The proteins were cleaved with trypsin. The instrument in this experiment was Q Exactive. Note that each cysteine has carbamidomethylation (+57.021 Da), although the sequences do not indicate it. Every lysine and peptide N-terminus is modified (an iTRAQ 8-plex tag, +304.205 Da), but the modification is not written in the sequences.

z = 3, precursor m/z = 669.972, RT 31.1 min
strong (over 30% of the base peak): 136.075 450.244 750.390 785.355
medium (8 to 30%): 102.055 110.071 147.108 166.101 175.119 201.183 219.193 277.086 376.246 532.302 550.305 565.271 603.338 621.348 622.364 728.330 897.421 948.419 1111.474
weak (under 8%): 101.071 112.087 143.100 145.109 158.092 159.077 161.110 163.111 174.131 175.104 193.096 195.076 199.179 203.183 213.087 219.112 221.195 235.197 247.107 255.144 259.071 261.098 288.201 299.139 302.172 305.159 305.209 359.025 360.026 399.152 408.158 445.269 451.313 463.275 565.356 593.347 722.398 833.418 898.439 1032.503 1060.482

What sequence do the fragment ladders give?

Neutral mass 2006.894 Da (precursor m/z 669.972, 3+).

y series, reading in from the C-terminus, initial value water plus a proton (19.018):
y1 175.119: +156.101 = R
y 450.244: +275.125 = a gap that may be F + Q (this step gives no order)
y 565.271: +115.027 = D
y 728.330: +163.059 = Y
y 785.355: +57.025 = G
y 948.419: +163.064 = Y
y 1111.474: +163.055 = Y
From the end of the y ladder to the whole peptide (MH+): 896.43 = residues left unassigned

Here is the b series, read from the N-terminus and starting from a proton (1.007):
b1 376.246: +375.239 = A with the terminal +304.21
b2 463.275: +87.029 = S
b3 550.305: +87.030 = S
b4 621.348: +71.043 = A
b5 750.390: +129.042 = E
b6 897.421: +147.031 = M(+15.99)
b7 1060.482: +163.061 = Y

Together the steps give ASSAEM[Oxidation]YYGYD[275.125]R, with each open stretch written as its mass.

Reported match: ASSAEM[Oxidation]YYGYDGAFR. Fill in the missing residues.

Gap 275.125 -> GAF (275.127)
The whole peptide comes to 2006.899 Da, against 2006.894 measured.

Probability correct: 99%
Assigned peaks: y1 at 175.119, y4 at 450.244, y5 at 565.271, y6 at 728.330, y7 at 785.355, y8 at 948.419, y9 at 1111.474, b1 at 376.246, b2 at 463.275, b3 at 550.305, b4 at 621.348, b5 at 750.390, b6 at 897.421, b7 at 1060.482, y1-NH3 at 158.092, y2-NH3 at 305.159, b2-H2O at 445.269, b3-H2O at 532.302, b4-H2O at 603.338, a4 at 593.347, a5 at 722.398, internal SA at 159.077, internal AF at 219.112, imm. E at 102.055, imm. R-NH3 at 112.087, imm. Y at 136.075, cleaved tag at 305.209